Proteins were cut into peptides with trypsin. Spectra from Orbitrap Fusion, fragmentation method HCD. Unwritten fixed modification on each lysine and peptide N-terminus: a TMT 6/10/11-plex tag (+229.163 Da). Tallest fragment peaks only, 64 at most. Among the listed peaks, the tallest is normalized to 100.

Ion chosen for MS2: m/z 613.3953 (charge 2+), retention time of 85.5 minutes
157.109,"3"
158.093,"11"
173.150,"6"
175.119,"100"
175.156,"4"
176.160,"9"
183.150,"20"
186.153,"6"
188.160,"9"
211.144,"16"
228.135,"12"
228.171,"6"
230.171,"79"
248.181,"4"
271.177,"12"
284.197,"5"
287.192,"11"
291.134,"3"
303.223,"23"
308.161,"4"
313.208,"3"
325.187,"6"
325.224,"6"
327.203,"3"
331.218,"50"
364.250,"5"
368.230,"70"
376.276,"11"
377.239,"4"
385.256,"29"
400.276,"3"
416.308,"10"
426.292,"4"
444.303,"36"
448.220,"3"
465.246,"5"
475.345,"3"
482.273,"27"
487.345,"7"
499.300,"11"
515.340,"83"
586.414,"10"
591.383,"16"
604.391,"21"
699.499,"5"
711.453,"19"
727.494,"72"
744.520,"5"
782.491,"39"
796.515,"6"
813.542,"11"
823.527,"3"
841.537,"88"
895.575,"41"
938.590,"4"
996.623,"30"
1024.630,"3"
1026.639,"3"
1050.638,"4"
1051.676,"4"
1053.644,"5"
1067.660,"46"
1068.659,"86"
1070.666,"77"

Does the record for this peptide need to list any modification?
No modification to report.

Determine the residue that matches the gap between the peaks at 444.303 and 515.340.
Gap of 71.037 observed, consistent with residue mass 71.037 for alanine (A).

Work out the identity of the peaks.
175.119 [y1 +R] | 385.256 [y3 +PL] | 499.300 [y4 +N] | 711.453 [y6 +VL] | 782.491 [y7 +A] | 895.575 [y8 +L] | 331.218 [b1 +T] | 444.303 [b2 +L] | 515.340 [b3 +A] | 727.494 [b5 +VL] | 841.537 [b6 +N] | 938.590 [b7 +P] | 1051.676 [b8 +L] | 157.109 [y1-H2O] | 158.093 [y1-NH3] | 271.177 [y2-NH3] | 368.230 [y3-NH3] | 482.273 [y4-NH3] | 426.292 [b2-H2O] | 823.527 [b6-H2O] | 303.223 [a1] | 416.308 [a2] | 487.345 [a3] | 699.499 [a5] | 813.542 [a6] | 604.391 [precursor-H2O++] | 183.150 [int PL-CO] | 211.144 [int PL] | 228.135 [int LN] | 284.197 [int LAV] | 325.187 [int LNP] | 327.203 [int VLN] | 230.171 [tag ion]

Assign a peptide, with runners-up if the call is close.
TLAVLNPLR
Probability correct: 99%
Other possibilities: none close

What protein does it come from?
Protein YIPF (Yip1d1, Q9VK46), residues 113 to 121.

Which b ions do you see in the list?
b1, b2, b3, b5, b6, b7 and b8.